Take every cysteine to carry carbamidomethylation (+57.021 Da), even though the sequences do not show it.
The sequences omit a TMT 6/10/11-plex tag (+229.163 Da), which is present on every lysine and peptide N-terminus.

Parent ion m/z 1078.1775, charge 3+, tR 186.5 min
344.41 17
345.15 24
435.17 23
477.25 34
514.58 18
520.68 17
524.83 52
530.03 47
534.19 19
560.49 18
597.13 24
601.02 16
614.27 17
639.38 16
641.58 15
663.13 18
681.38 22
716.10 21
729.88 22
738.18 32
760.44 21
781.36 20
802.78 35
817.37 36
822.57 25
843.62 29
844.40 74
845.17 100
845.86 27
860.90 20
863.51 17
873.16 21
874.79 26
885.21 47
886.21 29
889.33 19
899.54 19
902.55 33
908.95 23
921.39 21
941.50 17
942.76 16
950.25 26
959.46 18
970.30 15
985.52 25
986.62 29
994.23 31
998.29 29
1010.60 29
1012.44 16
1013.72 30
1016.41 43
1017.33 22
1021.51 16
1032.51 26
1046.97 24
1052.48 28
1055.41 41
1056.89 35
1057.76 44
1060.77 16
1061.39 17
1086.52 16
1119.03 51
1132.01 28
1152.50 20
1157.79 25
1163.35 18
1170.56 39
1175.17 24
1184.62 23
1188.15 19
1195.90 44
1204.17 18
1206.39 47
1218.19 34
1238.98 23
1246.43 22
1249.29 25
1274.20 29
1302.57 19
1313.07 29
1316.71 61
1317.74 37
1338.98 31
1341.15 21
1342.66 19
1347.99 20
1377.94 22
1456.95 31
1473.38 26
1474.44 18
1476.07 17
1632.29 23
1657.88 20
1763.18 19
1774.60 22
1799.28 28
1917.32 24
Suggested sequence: EGGGWQPGSAADIFNSIFGGGLFGGM(+15.99)GMGGR (likely, 75%); else EGGGWQPGSAADIFNSIFGGGLFGGMGM(+15.99)GGR (unlikely, 15%)
Protein match: DnaJ subfamily A member 2 (PAPYR_431, A0ABQ8UVP4)
Identified fragments (top candidate): 477.25 -> y5, 530.03 -> b4, 663.13 -> y7-H2O, 681.38 -> y7, 716.10 -> b5, 738.18 -> y8, 844.40 -> b6, 885.21 -> y9, 886.21 -> y9 M+1, 889.33 -> y18²⁺, 902.55 -> b16²⁺, 941.50 -> b7, 959.46 -> b17²⁺, 998.29 -> y10 or b8, 1032.51 -> b18²⁺, 1055.41 -> y11, 1061.39 -> b19²⁺, 1152.50 -> y13-NH3, 1316.71 -> y14, 1317.74 -> y14 M+1, 1342.66 -> b12

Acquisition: Species: Paratrimastix pyriformis. Conditions of this sample: material: cells; tmt channels: differential centrifugation subcellular fractions (LOPIT). The proteins underwent trypsin digestion. Spectra were acquired by CID fragmentation; the instrument was Orbitrap Fusion. Low-resolution MS/MS; allow 0.5 m/z on fragment masses.